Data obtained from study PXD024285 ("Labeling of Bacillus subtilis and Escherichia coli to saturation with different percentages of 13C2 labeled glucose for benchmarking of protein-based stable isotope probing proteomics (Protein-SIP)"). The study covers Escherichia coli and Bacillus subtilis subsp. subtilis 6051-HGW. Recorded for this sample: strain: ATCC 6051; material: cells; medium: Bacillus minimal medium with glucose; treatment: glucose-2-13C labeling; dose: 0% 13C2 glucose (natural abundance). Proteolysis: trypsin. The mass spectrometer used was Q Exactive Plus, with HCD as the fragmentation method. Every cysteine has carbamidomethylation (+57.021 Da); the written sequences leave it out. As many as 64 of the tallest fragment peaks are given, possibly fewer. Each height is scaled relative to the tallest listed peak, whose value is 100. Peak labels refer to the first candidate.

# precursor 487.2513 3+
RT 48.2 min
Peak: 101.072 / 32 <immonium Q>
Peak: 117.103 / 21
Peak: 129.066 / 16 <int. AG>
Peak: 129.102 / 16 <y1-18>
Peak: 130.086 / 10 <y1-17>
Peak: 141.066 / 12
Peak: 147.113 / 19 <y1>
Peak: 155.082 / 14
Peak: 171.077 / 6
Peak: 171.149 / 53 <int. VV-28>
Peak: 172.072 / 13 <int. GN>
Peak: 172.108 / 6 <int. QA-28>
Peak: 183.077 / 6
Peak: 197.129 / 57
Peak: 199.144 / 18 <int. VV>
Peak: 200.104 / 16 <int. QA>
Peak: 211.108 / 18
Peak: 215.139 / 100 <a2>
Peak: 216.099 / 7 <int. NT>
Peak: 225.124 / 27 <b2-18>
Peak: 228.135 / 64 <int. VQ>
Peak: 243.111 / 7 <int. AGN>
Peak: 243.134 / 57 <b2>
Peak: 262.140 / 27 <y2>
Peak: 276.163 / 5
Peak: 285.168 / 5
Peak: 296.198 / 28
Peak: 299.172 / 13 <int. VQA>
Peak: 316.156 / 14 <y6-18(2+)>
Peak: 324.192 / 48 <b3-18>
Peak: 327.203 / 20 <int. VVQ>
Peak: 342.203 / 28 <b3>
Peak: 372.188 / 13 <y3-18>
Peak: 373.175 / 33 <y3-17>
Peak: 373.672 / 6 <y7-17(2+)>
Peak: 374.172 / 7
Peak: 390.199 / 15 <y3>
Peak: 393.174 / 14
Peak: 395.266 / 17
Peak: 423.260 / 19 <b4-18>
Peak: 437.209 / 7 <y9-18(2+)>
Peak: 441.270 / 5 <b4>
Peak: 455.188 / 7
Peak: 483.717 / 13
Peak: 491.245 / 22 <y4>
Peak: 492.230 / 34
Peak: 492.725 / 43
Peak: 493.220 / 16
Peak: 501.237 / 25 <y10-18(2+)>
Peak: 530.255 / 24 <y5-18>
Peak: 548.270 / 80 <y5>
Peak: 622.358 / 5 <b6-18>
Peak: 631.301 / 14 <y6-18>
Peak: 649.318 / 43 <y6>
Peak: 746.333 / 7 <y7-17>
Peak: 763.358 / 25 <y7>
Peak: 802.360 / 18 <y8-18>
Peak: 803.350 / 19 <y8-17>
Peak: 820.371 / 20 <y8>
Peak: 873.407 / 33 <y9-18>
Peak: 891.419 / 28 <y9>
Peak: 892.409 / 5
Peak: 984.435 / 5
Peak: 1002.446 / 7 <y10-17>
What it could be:
#1 ELVVQAGNTGTQDK (confidence 99%)
Modifications: none
Monoisotopic mass: 1458.7314 Da
Cleavages seen: 12 of 13
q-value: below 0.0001
Species: Bacillus subtilis
Observed mass: 1458.732 Da
Residues whose order the peaks leave open: E1-L2